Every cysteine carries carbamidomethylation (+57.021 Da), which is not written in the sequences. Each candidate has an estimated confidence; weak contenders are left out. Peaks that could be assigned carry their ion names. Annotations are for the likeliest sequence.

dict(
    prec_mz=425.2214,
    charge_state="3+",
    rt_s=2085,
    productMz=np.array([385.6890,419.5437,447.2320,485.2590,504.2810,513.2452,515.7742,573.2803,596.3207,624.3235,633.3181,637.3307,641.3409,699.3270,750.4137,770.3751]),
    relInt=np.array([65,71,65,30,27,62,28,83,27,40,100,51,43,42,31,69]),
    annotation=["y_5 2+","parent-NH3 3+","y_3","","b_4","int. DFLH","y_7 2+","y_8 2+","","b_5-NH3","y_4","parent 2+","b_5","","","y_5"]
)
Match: KDFLHWWNK [0.99]
Mass error: +1.6 ppm
Bonds covered: 5 of 8
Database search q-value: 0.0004
Observed mass: 1272.642 Da
Residues the ladder does not order: F3-L4, W7-K9

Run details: The sample analysed here came from Arabidopsis thaliana. Conditions of this sample: strain: Col-0; time: 2.5 weeks growth; medium: soil, 16 hour photoperiod. The enzyme used for digestion was trypsin. Spectrometer: Q Exactive.